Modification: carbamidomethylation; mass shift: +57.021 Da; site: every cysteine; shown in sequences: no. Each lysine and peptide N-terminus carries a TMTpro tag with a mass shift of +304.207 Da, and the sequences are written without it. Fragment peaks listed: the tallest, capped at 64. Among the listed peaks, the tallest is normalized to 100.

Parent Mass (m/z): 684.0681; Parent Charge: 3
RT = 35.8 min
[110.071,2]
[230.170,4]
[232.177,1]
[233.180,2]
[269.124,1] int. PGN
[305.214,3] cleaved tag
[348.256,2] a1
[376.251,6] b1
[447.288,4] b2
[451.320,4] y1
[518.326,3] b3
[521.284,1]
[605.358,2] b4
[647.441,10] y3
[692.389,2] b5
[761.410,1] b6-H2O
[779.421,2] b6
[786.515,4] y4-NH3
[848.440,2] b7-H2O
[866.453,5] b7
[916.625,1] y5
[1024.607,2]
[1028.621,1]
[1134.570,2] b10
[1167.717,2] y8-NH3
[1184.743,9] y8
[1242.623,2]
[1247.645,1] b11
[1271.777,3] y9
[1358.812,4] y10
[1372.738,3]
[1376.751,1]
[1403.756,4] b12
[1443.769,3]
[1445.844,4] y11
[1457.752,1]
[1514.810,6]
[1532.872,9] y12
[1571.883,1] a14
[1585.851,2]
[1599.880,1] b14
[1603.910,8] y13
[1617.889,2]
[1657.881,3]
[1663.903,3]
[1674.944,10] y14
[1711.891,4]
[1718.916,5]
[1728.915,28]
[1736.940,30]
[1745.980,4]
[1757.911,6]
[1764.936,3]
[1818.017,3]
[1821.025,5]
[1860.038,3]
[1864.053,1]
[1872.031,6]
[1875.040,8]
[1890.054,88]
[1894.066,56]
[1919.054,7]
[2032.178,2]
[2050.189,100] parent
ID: AAASSSSPGNIRPVK
Confidence: 0.99
Mods: only the fixed ones; Formula: C76[13C]14H154N22[15N]4O27; Theoretical neutral mass: 2049.1828 Da; Precursor mass error: -0.2 ppm; Explained intensity: 41%; Cleavages seen: 11 of 14; Observed mass: 2049.182 Da

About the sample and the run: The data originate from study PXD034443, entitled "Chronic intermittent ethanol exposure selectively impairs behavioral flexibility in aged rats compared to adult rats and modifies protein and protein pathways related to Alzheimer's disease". The sample was taken from Rattus norvegicus. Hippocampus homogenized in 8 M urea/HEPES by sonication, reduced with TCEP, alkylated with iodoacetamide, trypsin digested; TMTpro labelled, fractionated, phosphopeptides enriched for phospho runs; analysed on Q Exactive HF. Sample conditions: material: hippocampus; time: aged (70 weeks old at start); tmt mix: ethanol gavage and water gavage rats; fraction: 10. For digestion, trypsin was used. The spectra were recorded on Q Exactive HF.